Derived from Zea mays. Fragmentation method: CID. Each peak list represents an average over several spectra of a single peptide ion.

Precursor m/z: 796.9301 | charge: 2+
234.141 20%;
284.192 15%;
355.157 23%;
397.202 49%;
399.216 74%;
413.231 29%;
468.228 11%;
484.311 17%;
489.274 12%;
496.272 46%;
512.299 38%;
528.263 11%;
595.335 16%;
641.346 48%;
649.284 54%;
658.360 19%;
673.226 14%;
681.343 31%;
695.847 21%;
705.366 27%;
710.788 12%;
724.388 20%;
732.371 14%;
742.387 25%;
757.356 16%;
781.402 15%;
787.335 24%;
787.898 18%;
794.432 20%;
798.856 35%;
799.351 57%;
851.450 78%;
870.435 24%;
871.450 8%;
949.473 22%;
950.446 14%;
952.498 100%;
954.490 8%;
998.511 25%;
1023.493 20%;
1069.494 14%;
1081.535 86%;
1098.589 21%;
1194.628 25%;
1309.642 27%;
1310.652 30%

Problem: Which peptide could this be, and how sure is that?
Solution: IAVDIETGAQVVYSK
ID confidence: 0.99

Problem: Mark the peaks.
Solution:
  952.498 y9+
  1081.535 y10+
  851.450 y8+
  399.216 b4+
  397.202 y3+
  641.346 b6+
  496.272 y4+
  512.299 b5+
  1310.652 y12+ 13C
  1309.642 y12+
  742.387 b7+
  1194.628 y11+
  870.435 b9+
  695.847 y13-H2O++
  234.141 y2+
  794.432 y7+
  484.311 a5+
  595.335 y5+
  284.192 b3+
  781.402 b8-H2O+
  871.450 b9+ 13C

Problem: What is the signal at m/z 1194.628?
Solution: It is y11+ at m/z 1194.628: the last 11 residues (IETGAQVVYSK), charge 1+.

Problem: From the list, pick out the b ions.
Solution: b3, b4, b5, b6, b7 and b9.

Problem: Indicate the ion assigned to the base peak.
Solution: The ion y9+ gives the peak at m/z 952.498; it corresponds to the last 9 residues (TGAQVVYSK), charge 1+.

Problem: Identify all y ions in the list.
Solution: y2, y3, y4, y5, y7, y8, y9, y10, y11 and y12.